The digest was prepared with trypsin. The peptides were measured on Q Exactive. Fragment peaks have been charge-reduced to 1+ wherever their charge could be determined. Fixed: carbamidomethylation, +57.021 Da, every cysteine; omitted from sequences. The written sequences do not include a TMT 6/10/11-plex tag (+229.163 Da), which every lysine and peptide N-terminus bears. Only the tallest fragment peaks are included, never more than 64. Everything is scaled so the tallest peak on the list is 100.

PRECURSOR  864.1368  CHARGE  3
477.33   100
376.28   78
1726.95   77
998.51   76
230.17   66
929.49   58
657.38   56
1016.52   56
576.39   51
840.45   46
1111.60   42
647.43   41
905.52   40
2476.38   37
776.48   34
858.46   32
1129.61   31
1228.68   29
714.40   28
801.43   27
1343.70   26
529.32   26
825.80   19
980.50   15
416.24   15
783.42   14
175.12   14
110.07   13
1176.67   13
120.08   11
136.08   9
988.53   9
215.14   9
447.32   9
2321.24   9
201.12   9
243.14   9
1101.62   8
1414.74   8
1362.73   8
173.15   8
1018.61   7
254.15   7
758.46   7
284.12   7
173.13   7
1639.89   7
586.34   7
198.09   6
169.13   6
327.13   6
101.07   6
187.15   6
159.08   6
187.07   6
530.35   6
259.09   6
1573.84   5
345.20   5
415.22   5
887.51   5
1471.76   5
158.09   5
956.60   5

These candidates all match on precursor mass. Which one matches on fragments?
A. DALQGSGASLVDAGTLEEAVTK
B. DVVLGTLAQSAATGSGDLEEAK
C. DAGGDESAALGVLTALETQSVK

Chosen: A (DALQGSGASLVDAGTLEEAVTK).

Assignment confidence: 99%
Fragment ions: 477.33 = y2 | 376.28 = y1 | 998.51 = b9-H2O | 230.17 = cleaved tag | 929.49 = b8 | 657.38 = b4 | 1016.52 = b9 | 576.39 = y3 | 840.45 = b7-H2O | 1111.60 = b10-H2O | 647.43 = y4 | 905.52 = y6 | 776.48 = y5 | 858.46 = b7 | 1129.61 = b10 | 1228.68 = b11 | 714.40 = b5 | 801.43 = b6 | 1343.70 = b12 | 529.32 = b3 | 416.24 = b2 | 783.42 = b6-H2O | 1176.67 = y9 | 988.53 = a9 | 215.14 = internal TL | 201.12 = internal SL | 243.14 = internal LE | 1101.62 = a10 | 1414.74 = b13 | 1362.73 = y11 | 758.46 = y5-H2O | 173.13 = internal SL-CO | 101.07 = Imm-Q | 187.15 = internal TL-CO | 159.08 = internal AS | 187.07 = internal DA | 259.09 = internal EE | 345.20 = b1 | 415.22 = internal SLVD | 887.51 = y6-H2O | 1471.76 = b14